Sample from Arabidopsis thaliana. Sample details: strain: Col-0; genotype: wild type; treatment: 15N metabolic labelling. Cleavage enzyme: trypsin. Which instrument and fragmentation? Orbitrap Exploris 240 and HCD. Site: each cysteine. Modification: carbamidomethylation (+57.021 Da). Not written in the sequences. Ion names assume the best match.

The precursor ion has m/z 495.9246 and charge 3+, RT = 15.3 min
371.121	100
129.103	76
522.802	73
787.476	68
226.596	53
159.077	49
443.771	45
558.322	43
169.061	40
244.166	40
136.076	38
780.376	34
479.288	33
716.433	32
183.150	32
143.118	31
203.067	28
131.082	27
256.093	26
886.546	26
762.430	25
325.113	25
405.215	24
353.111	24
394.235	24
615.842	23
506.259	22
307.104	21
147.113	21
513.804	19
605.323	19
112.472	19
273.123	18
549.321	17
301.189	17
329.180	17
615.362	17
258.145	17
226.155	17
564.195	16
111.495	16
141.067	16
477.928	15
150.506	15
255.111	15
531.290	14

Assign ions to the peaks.
147.113 -> y1; 244.166 -> y2; 716.433 -> y6; 787.476 -> y7; 394.235 -> y7^2; 886.546 -> y8; 443.771 -> y8^2; 479.288 -> y9^2; 522.802 -> y10^2; 558.322 -> y11^2; 615.842 -> y12^2; 169.061 -> b2; 256.093 -> b3; 371.121 -> b4; 129.103 -> y1-18; 226.155 -> y2-18; 513.804 -> y10-18^2; 549.321 -> y11-18^2; 353.111 -> b4-18; 141.067 -> a2; 131.082 -> int. AS-28; 159.077 -> int. AS; 203.067 -> int. SD; 258.145 -> int. SAV

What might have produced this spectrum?
1) [Gln->pyro-Glu]-QGSDASAVATDKKPK, probability 99%

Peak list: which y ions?
y1, y2, y6, y7, y8, y9, y10, y11 and y12.

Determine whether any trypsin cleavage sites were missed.
1 found, after K12.

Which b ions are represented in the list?
b2, b3 and b4.

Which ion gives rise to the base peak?
The signal at m/z 371.121 is annotated b4: the first 4 residues (QGSD), charge 1+.